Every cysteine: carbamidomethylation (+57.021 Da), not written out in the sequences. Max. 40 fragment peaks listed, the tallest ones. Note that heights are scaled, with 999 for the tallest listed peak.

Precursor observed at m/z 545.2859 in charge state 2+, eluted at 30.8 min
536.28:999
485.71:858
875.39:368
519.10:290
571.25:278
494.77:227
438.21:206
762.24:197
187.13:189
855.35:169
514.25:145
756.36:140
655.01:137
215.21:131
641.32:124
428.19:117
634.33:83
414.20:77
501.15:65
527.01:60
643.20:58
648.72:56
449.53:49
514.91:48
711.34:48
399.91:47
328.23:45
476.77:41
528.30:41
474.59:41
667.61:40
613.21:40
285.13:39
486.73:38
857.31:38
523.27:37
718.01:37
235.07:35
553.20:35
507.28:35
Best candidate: TLLKDFHDT
Reliability: very high, 99%
Competing matches: -
Chemical formula: C49H76N12O16; Precursor mass error: +6.4 ppm; Bonds covered: 6 of 8; From protein: E3 ubiquitin-protein ligase ARIH2 (ARIH2, O95376); Protein positions: 485-493; Neutral mass: 1088.557 Da; Order not shown by the fragments: F6-H7, D8-T9
Fragment matches:
536.28:999 <precursor-H2O++>
485.71:858 <b8++ or y8-H2O++>
875.39:368 <y7>
519.10:290 <y4>
571.25:278 <b5>
494.77:227 <y8++>
438.21:206 <b4-H2O or y7++>
762.24:197 <y6>
187.13:189 <a2>
855.35:169 <b7>
514.25:145 <?>
756.36:140 <?>
655.01:137 <?>
215.21:131 <b2>
641.32:124 <?>
428.19:117 <b7++ or a4>
634.33:83 <y5>
414.20:77 <?>
501.15:65 <y4-H2O>
527.01:60 <?>
643.20:58 <?>
648.72:56 <?>
449.53:49 <?>
514.91:48 <?>
711.34:48 <?>
399.91:47 <?>
328.23:45 <b3>
476.77:41 <?>
528.30:41 <?>
474.59:41 <?>
667.61:40 <?>
613.21:40 <?>
285.13:39 <?>
486.73:38 <?>
857.31:38 <y7-H2O>
523.27:37 <?>
718.01:37 <?>
235.07:35 <y2>
553.20:35 <b5-H2O>
507.28:35 <?>

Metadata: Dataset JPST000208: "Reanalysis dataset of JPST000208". The material is from Homo sapiens. Sample conditions: material: cultured cells; health: colorectal cancer; mixed cell lines: SW480 (non-metastatic) and SW620 (metastatic). Cleaved with trypsin. Instrument: LTQ Orbitrap Velos. Fragment masses are of low resolution, good to about 0.5 m/z.